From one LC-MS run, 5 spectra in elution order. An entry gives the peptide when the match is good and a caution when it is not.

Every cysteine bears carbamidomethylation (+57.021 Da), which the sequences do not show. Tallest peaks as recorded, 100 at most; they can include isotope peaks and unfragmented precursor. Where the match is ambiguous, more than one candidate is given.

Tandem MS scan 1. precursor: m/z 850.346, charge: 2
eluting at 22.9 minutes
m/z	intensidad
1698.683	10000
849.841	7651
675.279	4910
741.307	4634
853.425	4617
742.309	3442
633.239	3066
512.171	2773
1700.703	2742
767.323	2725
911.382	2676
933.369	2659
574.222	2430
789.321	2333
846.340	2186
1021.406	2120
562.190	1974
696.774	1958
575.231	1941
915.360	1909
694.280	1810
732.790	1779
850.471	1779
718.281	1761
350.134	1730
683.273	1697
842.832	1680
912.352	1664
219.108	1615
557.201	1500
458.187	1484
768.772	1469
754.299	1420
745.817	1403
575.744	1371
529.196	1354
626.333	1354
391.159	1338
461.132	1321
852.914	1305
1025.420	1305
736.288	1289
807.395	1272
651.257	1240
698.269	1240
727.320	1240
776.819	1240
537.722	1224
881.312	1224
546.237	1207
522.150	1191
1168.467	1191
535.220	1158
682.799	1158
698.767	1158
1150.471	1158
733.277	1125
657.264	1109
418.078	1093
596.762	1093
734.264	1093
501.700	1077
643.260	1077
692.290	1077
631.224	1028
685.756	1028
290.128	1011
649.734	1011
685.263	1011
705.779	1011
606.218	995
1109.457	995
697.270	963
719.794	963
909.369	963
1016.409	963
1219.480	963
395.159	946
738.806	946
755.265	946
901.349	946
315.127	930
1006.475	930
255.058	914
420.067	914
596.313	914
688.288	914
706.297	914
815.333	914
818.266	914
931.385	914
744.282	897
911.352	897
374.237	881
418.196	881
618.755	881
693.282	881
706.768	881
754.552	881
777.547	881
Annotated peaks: y4 at 418.196, a5 at 546.237, b5-NH3 at 557.201, b5 at 574.222, b6-H2O at 657.264, b6 at 675.279, y7 at 767.323, b7 at 789.321, b8 at 846.340, y9 at 911.382, b9-H2O at 915.360, b9 at 933.369, y10 at 1025.420, y11-NH3 at 1109.457, b11-NH3 at 1150.471
Putative peptide: INCDATNGSSFDQAAE
Reliability: 85%
Alternatives: something else (15%)

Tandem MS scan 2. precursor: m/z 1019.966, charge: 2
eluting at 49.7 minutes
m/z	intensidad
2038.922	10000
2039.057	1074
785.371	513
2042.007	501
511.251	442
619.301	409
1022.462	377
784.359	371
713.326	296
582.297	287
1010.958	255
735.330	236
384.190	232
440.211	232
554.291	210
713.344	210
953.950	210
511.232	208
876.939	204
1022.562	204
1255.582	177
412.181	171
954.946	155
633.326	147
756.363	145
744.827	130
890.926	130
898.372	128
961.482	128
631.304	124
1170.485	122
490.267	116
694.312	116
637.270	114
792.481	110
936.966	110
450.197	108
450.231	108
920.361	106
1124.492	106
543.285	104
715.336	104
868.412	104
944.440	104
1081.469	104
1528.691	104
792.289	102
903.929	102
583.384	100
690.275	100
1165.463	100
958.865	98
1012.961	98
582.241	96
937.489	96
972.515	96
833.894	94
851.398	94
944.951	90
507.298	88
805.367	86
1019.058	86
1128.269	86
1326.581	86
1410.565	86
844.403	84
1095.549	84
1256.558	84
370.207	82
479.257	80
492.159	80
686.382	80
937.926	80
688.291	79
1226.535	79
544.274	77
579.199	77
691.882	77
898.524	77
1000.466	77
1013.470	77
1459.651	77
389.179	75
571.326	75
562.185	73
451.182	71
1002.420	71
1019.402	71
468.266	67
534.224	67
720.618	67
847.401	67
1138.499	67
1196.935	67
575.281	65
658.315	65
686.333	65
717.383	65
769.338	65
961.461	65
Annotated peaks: a5 at 384.190, b5 at 412.181, y4 at 490.267, b6 at 511.251, a7 at 554.291, b7 at 582.297, y5 at 619.301, b8 at 713.326, b9 at 784.359, y14-H2O^2+ at 805.367, y15-H2O^2+ at 833.894, y7 at 847.401, y8-NH3 at 944.440, y8 at 961.461, p-H2O^2+ at 1010.958, y10 at 1255.582, y11 at 1326.581, y13 at 1528.691, p at 2038.922
Putative peptide: APDAGVAMAMYNLDESIRD
Reliability: 90%

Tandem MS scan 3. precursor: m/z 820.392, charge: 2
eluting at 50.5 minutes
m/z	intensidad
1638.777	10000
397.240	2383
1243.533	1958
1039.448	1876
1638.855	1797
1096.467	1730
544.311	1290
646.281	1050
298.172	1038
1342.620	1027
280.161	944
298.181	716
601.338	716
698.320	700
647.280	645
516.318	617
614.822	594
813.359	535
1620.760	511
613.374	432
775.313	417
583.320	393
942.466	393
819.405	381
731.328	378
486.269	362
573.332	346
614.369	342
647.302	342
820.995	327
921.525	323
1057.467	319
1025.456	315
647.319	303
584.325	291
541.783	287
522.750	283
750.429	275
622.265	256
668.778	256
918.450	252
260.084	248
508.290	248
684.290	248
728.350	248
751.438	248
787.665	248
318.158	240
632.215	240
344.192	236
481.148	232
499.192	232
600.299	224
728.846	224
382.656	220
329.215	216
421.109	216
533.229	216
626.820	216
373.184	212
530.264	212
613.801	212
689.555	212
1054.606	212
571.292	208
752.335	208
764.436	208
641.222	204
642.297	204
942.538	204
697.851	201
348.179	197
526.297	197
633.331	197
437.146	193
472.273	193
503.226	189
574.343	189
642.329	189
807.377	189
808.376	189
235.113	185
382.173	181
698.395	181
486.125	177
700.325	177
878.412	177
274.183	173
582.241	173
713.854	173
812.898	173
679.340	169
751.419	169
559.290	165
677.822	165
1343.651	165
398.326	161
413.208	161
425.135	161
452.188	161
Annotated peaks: b3-H2O at 280.161, b3 at 298.172, b4 at 397.240, a5 at 516.318, b5-H2O at 526.297, b5 at 544.311, b6-H2O at 583.320, b6-H2O iso1 at 584.325, b6 at 601.338, y10^2+ at 622.265, y5 at 698.320, b7 at 698.395, y12^2+ at 728.350, y12^2+ iso1 at 728.846, y6 at 813.359, b9 at 942.466, y8 at 1039.448, b10 at 1057.467, y9 at 1096.467, y10 at 1243.533, y11 at 1342.620
Putative peptide: PSIVFGPEDDFFNR
Reliability: 99%

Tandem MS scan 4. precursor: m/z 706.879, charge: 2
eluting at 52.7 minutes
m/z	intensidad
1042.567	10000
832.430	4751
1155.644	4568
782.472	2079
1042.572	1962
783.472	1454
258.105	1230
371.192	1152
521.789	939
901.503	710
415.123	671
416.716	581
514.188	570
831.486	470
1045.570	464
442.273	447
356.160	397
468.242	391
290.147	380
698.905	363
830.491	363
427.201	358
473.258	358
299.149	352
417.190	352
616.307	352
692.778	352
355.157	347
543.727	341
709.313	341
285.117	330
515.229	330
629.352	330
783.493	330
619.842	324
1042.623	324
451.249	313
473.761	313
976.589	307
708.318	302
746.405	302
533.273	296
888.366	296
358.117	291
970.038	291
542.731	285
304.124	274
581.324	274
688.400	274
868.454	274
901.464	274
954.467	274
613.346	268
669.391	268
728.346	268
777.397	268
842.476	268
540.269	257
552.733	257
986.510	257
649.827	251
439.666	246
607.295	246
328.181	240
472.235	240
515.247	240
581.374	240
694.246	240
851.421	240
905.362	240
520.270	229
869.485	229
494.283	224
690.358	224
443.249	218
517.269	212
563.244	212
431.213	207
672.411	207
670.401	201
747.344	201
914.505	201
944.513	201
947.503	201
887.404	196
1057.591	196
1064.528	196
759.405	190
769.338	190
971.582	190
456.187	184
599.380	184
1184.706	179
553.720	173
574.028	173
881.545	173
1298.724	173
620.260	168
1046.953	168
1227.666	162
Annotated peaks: b3 at 258.105, y2 at 290.147, b4 at 371.192, y7^2+ at 416.716, b5 at 468.242, y8^2+ at 473.258, y8^2+ iso1 at 473.761, y9^2+ at 521.789, y4-NH3 at 533.273, b6 at 581.324, y7 at 832.430, y9 at 1042.567, y10 at 1155.644
Putative peptide: DAALPLPNALFDR
Reliability: 65%
Alternatives: something else (35%)

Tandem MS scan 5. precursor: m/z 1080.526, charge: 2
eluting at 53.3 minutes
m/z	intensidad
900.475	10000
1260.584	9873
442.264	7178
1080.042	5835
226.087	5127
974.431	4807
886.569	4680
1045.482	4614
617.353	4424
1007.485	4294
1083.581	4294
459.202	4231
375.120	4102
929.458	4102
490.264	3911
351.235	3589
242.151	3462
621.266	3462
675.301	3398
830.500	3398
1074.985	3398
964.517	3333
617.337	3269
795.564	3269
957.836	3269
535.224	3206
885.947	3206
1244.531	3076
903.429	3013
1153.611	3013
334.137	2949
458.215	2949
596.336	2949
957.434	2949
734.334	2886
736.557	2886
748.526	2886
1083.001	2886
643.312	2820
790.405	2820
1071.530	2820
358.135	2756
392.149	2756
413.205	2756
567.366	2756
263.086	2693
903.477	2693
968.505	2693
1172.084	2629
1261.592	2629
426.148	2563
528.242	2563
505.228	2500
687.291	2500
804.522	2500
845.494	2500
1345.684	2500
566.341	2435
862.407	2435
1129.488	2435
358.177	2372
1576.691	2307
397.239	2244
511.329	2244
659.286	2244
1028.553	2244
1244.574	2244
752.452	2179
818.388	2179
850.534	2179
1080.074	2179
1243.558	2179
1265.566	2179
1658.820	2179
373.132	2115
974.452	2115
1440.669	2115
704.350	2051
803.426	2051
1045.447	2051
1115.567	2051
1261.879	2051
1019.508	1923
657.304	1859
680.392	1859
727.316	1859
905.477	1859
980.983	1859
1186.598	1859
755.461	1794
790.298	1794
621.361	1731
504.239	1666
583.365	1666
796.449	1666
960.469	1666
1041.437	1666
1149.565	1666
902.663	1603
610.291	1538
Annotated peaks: y2 at 263.086, int(GNAD) at 358.135, y3-H2O at 373.132, int(SIIQ) at 442.264, y4 at 504.239, b6 at 528.242, b7-H2O at 657.304, b7 at 675.301, y6 at 704.350, y7 at 803.426, y8 at 900.475, b9 at 903.429, b10-NH3 at 957.434, b10 at 974.452, b11 at 1045.482, p-H2O^2+ at 1071.530, y10 at 1115.567, y11 at 1186.598, b13-NH3 at 1243.558, b13 at 1260.584, b13 iso1 at 1261.592
Putative peptide: GLGNADFDLAASQPVSIIQDE
Reliability: 99%

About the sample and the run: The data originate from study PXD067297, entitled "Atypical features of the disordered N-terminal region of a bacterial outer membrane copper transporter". Source species: Caulobacter vibrioides NA1000. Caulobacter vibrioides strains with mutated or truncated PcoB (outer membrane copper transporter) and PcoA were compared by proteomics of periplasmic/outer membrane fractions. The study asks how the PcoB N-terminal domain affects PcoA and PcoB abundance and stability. Experimental condition: strain: NA1000; medium: PYE. The peptides result from digestion with trypsin. Instrument | timsTOF Pro.